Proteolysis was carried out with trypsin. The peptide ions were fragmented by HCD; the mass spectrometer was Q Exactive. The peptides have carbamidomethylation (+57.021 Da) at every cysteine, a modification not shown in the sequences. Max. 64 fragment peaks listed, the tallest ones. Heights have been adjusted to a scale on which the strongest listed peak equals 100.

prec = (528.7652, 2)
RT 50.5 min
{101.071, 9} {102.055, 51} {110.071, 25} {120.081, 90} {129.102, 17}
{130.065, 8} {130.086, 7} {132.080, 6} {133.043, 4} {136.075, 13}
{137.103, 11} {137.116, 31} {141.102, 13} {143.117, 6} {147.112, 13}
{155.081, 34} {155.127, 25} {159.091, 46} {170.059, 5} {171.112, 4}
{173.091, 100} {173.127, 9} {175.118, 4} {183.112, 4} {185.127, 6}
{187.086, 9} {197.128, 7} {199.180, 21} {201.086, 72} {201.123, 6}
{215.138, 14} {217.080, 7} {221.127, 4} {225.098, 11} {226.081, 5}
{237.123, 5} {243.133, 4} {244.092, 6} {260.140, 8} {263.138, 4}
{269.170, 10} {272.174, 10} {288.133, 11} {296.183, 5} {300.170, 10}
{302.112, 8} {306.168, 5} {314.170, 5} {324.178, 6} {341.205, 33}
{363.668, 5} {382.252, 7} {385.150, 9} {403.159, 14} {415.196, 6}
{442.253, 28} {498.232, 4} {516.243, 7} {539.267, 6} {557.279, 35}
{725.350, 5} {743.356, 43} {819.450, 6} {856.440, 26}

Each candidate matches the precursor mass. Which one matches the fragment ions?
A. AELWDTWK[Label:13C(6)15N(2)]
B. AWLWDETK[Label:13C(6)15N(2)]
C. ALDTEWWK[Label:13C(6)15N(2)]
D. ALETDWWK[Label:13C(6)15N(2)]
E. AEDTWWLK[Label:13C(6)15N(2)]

Option A. Matched ions (b and y): 8 for A, 2 for B, 3 for C, 5 for D and 3 for E.

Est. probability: 99%
Peak assignments:
102.055  imm. E
137.116  y1-H2O
155.127  y1
159.091  imm. W
173.091  a2
201.086  b2
215.138  internal EL-CO
217.080  internal DT
243.133  internal EL
260.140  internal TW-CO
272.174  internal LW-CO
288.133  internal TW
300.170  internal LW
302.112  internal WD
314.170  b3
324.178  y2-NH3
341.205  y2
363.668  y5-NH3^2+
385.150  internal WDT-H2O
403.159  internal WDT
415.196  internal LWD
442.253  y3
516.243  internal LWDT
539.267  y4-H2O
557.279  y4
725.350  y5-H2O
743.356  y5
856.440  y6